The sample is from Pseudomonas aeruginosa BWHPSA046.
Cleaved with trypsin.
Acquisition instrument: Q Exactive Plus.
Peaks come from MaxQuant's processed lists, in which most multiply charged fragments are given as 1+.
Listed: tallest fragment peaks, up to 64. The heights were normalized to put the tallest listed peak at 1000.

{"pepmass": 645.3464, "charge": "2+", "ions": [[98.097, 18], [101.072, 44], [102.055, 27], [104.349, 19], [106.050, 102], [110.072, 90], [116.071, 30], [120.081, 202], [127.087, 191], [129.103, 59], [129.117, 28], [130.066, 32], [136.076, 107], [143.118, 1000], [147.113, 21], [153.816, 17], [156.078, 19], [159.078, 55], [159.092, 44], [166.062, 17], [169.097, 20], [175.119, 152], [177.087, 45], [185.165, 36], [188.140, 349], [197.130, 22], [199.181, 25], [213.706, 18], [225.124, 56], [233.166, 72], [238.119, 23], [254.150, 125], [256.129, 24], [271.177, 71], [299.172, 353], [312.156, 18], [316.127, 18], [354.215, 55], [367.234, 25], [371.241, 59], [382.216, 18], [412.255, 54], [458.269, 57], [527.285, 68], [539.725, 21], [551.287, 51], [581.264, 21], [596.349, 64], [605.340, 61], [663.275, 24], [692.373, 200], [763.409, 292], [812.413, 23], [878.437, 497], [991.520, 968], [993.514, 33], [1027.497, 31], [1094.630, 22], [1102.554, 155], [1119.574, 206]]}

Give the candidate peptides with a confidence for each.
(cam)-LQLDASFSPVR (90%)

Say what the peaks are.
[(101.072, "imm(Q)"), (120.081, "imm(F)"), (143.118, "a1"), (159.078, "internal-AS"), (175.119, "y1"), (197.130, "internal-PV"), (271.177, "a2"), (299.172, "b2"), (354.215, "y3-17"), (371.241, "y3"), (412.255, "b3"), (458.269, "y4"), (527.285, "b4"), (551.287, "y10-18^2"), (605.340, "y5"), (692.373, "y6"), (763.409, "y7"), (878.437, "y8"), (991.520, "y9"), (1102.554, "y10-17"), (1119.574, "y10")]

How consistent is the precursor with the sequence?
Calc. m/z 645.3461, error +0.5 ppm.

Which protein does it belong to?
DNA-directed RNA polymerase subunit alpha (rpoA, O52760), residues 170 to 180.

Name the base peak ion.
m/z 143.118 is identified as a1, representing the first residue (L), charge 1+, minus CO.

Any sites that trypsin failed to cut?
Count: 0.